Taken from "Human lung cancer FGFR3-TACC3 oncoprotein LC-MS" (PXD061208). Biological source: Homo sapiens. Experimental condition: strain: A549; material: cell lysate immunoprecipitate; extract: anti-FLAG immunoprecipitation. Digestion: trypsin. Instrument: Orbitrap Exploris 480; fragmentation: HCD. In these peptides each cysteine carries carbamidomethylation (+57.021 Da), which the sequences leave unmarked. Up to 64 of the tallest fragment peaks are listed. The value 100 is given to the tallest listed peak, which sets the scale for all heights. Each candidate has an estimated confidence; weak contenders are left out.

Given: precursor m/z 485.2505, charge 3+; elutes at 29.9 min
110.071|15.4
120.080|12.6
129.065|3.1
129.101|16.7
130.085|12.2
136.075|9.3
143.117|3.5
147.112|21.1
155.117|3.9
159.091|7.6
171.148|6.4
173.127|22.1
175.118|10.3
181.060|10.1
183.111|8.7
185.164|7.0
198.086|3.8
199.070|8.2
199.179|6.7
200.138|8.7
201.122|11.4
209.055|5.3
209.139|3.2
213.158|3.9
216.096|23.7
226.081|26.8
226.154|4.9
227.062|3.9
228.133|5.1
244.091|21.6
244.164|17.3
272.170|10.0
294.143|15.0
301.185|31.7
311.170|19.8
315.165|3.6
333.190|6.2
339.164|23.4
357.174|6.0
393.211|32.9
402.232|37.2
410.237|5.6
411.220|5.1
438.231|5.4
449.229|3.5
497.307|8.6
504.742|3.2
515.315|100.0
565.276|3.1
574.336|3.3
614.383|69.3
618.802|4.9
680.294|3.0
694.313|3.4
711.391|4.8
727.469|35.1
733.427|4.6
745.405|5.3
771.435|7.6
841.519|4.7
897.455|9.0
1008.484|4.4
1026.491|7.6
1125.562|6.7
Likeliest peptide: LSQVEGEHQLWK
Confidence: very high
Modifications: none
Bonds covered: 9 of 11
Protein match: Centromere protein F (CENPF, P49454)
Location: 2541-2552
Taxon: Homo sapiens
Precursor neutral mass: 1452.730 Da
Peak annotations: H immonium at 110.071, y1-H2O at 129.101, y1-NH3 at 130.085, y1 at 147.112, W immonium at 159.091, a2 at 173.127, b2-H2O at 183.111, b2 at 201.122, a3 at 301.185, b3-H2O at 311.170, internal SQV at 315.165, y2 at 333.190, b4-H2O at 410.237, b4-NH3 at 411.220, y7^2+ at 449.229, b9^2+ at 504.742, y4 at 574.336, y10-NH3^2+ at 618.802, y5 at 711.391, y7 at 897.455, y8 at 1026.491, y9 at 1125.562
Likely interfering peptide: ENLVLTGPK [z=2] - b2 at 244.091, y2 at 244.164, b3 at 357.174, y4 at 402.232, y5 at 515.315, y6 at 614.383, y7 at 727.469